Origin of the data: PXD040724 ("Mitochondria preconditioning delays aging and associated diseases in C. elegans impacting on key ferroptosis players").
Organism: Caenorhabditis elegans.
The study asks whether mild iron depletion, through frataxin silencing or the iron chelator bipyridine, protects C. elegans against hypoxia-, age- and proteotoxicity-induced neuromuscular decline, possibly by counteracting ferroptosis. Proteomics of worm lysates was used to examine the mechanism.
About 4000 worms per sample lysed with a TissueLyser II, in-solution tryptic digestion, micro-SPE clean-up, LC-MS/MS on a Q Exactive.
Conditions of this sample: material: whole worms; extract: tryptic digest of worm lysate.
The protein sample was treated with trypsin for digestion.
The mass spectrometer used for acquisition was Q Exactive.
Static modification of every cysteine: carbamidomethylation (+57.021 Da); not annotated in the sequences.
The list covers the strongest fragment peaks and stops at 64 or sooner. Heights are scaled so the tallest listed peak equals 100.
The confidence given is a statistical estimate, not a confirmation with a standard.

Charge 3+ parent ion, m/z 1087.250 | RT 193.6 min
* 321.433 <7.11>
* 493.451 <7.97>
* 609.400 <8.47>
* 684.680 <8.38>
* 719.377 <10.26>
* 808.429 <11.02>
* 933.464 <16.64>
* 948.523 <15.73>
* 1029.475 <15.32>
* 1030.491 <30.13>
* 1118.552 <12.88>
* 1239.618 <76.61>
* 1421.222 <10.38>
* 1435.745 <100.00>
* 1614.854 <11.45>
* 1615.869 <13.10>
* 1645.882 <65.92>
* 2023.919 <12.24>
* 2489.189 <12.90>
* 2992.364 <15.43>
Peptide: KFTNEVDVGQIGINVPIPVPLPMFSFTGSR, about even
Interpreted peaks: 1029.475 (y9); 1239.618 (y11); 1435.745 (y13); 1645.882 (y15); 719.377 (b6); 933.464 (b8); 1118.552 (b10); 1614.854 (b15); 1615.869 (b15 iso1)